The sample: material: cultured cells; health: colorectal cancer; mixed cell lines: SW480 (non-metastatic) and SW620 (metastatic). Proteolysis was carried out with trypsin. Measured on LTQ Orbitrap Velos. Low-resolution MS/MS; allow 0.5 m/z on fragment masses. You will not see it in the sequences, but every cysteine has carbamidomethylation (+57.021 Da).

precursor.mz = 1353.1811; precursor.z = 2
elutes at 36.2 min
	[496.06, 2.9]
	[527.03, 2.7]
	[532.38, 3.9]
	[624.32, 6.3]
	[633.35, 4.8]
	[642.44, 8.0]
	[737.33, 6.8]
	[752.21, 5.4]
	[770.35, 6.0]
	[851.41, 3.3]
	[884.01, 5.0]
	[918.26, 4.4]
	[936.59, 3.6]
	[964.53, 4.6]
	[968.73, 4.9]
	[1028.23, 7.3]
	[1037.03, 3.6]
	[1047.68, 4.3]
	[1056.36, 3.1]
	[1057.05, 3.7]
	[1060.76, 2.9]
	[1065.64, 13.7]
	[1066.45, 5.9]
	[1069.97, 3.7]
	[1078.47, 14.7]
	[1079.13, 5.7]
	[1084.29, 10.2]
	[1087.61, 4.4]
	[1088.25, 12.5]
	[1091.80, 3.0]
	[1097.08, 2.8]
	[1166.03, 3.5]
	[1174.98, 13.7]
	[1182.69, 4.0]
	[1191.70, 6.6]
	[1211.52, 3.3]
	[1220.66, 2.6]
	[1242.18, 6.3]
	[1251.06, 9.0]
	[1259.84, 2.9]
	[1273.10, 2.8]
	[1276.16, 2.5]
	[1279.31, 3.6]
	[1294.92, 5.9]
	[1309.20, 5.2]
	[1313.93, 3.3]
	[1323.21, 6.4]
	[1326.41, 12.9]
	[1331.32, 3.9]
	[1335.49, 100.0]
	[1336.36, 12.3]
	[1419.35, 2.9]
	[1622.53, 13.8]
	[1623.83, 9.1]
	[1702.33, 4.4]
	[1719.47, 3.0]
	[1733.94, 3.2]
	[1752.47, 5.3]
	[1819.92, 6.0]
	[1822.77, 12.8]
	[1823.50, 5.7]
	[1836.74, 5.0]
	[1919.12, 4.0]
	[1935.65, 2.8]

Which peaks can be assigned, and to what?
{"532.38": "y5", "624.32": "b5-H2O", "633.35": "y6", "642.44": "b5", "737.33": "b6-H2O", "752.21": "y7-H2O", "770.35": "y7", "851.41": "y8-H2O", "936.59": "b8-H2O", "1065.64": "b9-H2O", "1078.47": "b19-H2O++", "1174.98": "y21++", "1251.06": "b22++", "1622.53": "y15", "1819.92": "b16-NH3", "1822.77": "y17", "1836.74": "b16"}

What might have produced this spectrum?
1) EVEHFLKAEPEKNGEVVHTPETSV (99%)

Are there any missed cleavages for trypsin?
2 found, after K7 and K12.

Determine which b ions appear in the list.
b5, b16 and b22.

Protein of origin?
Monocarboxylate transporter 4 (SLC16A3, O15427), residues 442 to 465.

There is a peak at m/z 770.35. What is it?
The ion y7 gives the peak at m/z 770.35; it corresponds to the last 7 residues (HTPETSV), charge 1+.